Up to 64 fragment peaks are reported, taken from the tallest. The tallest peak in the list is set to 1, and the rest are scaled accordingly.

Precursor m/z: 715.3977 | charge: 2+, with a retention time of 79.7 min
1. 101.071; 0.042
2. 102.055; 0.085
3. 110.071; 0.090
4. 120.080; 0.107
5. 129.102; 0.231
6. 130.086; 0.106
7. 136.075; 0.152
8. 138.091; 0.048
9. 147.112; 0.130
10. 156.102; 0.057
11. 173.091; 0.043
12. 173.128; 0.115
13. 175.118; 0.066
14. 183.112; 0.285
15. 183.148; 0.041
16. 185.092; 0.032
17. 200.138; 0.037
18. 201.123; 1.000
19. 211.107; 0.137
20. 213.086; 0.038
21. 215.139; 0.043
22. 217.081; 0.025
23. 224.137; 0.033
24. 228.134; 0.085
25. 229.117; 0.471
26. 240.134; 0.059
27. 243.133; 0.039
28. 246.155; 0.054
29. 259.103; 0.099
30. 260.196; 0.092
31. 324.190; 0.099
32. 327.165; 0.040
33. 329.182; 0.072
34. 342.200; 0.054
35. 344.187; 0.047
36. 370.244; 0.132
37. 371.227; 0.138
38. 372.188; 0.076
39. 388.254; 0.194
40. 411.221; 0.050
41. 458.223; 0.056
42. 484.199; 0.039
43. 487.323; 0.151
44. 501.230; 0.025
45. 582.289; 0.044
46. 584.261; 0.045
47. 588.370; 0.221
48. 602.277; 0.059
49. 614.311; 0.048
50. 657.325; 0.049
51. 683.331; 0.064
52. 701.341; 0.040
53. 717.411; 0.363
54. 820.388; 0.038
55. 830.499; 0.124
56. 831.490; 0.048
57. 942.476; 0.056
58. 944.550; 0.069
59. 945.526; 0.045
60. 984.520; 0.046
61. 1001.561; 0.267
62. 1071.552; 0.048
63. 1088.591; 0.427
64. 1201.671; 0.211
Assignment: EVLSGNIETVQIK 99%
Molecular formula: C62H108N16O22
Monoisotopic mass: 1428.7824 Da
Precursor error: -1.1 ppm
Intensity explained: 72%
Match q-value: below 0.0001
Taxon: Mytilus edulis
Fragment annotation: y1 (147.112); y2 (260.196); y3 (388.254); y4 (487.323); y5 (588.370); y6 (717.411); y7 (830.499); y9 (1001.561); y10 (1088.591); y11 (1201.671); b2 (229.117); b3 (342.200); y1-18 (129.102); y1-17 (130.086); y3-18 (370.244); y3-17 (371.227); b2-18 (211.107); b3-18 (324.190); b4-18 (411.221); b6-18 (582.289); a1 (102.055); a2 (201.123); int NI-28 (200.138); int IE-28 (215.139); int NI (228.134); int IE (243.133); int SGN (259.103); int TVQ (329.182); int LSGN (372.188); int NIET (458.223); immonium Q (101.071)

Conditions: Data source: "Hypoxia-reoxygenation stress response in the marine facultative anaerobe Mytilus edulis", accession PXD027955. Sample organism: Mytilus edulis. Recorded for this sample: material: digestive gland mitochondria; extract: phosphoprotein enrichment; treatment: hypoxia-reoxygenation (10 min anoxia, 15 min reoxygenation). The proteins had been digested by trypsin. Instrument = Q Exactive.